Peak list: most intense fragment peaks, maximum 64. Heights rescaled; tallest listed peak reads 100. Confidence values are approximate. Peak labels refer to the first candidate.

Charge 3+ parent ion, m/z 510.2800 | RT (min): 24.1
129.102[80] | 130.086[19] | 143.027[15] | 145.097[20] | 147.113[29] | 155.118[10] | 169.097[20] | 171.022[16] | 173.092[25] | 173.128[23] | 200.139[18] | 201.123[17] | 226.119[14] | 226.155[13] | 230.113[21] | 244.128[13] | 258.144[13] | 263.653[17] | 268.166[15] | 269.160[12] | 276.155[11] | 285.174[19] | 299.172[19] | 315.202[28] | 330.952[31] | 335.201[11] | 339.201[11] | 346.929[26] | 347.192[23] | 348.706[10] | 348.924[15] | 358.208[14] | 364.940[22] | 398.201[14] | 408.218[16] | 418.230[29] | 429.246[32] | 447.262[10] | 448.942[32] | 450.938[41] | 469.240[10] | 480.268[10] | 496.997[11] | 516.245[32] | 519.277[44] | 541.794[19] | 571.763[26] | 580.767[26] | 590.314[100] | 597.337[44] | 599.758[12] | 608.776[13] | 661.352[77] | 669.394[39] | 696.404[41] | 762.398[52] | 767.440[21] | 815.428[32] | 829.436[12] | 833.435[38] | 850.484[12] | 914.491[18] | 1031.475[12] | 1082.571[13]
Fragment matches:
m/z 147.113: y1
m/z 276.155: y2
m/z 347.192: y3
m/z 418.230: y4
m/z 519.277: y5
m/z 590.314: y6
m/z 661.352: y7
m/z 762.398: y8
m/z 833.435: y9
m/z 200.139: b2
m/z 429.246: b4
m/z 263.653: b5^2+
m/z 597.337: b6
m/z 299.172: b6^2+
m/z 696.404: b7
m/z 348.706: b7^2+
m/z 767.440: b8
m/z 129.102: y1-H2O
m/z 130.086: y1-NH3
m/z 258.144: y2-H2O
m/z 815.428: y9-H2O
m/z 408.218: y9-H2O^2+
m/z 914.491: y10-H2O
m/z 541.794: y12-H2O^2+
m/z 850.484: b9-H2O
m/z 145.097: int(AT-CO)
m/z 169.097: int(PA)
m/z 173.092: int(AT)
m/z 226.119: int(QP)
m/z 230.113: int(TQ)
m/z 244.128: int(ATA)
m/z 268.166: int(PAV)
m/z 339.201: int(PAVA)
m/z 358.208: int(KTQ)
m/z 398.201: int(TQPA)
Top hit: AKTQPAVATAATAAEK (confidence 90%)
Molecular formula: C65H113N19O23
Error: -4.9 ppm

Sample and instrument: The sample analysed here came from Homo sapiens. Frag. method: HCD.